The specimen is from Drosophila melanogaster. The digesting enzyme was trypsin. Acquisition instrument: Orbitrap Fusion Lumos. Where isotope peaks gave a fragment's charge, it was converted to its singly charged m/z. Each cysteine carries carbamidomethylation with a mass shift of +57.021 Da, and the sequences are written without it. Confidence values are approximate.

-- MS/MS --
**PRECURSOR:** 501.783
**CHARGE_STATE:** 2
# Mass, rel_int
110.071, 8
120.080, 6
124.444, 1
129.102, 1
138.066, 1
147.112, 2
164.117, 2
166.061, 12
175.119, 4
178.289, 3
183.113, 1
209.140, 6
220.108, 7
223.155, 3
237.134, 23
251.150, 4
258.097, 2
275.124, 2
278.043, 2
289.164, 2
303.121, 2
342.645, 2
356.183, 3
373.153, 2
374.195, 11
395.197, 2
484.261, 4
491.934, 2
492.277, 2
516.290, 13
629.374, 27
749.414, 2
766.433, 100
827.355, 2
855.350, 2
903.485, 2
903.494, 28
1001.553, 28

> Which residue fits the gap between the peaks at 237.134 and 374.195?
The gap equals 137.061 and corresponds to histidine (H), which has a residue mass of 137.059.

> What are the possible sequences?
- VHHIQVNR, near certain, 99%

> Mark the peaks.
y6 766.433; y7 903.494; y5 629.374; b2 237.134; y4 516.290; b3 374.195; imm. H 110.071; a2 209.140; internal HI 251.150; y1 175.119; b3-H2O 356.183; internal HI-CO 223.155; y2 289.164; internal HH 275.124; y6-NH3 749.414

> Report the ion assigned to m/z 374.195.
The peak at m/z 374.195 is assigned to b3, which represents the first 3 residues (VHH), charge 1+.

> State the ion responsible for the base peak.
m/z 766.433 is labelled y6, which refers to the last 6 residues (HIQVNR), charge 1+.

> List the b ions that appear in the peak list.
b2 and b3.